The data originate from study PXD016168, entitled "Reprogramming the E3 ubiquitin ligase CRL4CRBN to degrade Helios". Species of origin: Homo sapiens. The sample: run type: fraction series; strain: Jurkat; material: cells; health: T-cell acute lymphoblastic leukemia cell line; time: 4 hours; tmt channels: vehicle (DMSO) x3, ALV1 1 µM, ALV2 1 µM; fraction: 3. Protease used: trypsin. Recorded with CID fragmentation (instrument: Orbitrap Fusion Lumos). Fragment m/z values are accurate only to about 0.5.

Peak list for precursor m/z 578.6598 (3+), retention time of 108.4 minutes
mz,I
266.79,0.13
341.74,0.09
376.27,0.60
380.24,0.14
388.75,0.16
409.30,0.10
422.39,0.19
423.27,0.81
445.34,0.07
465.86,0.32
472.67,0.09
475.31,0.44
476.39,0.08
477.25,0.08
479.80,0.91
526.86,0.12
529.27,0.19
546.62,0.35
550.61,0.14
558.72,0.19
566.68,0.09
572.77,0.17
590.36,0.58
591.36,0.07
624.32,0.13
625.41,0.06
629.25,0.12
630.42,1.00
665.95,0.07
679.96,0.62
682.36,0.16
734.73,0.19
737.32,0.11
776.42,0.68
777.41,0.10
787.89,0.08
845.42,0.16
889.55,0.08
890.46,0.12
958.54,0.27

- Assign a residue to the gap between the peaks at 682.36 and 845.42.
  Difference 163.06, in line with tyrosine (Y) (residue mass 163.06).

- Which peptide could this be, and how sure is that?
  [TMT6plex]-DHSIYIWDVK[TMT6plex]
Confidence in the match: 99%

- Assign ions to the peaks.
  630.42 → b8++
479.80 → b6++
423.27 → b5++
776.42 → y4
679.96 → b9++
376.27 → y1
590.36 → y3
475.31 → y2
958.54 → b6
845.42 → b5
682.36 → b4
388.75 → y4++
526.86 → y6++
777.41 → y4 isotope
341.74 → b4++
476.39 → y2 isotope
889.55 → y5
445.34 → y5++
591.36 → y3 isotope

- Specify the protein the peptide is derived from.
  WD repeat-containing protein 62 (WDR62, O43379), residues 380 to 389.

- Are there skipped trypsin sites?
  No site was missed.

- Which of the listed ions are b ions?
  b4, b5, b6, b8 and b9.

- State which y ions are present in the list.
  y1, y2, y3, y4, y5 and y6.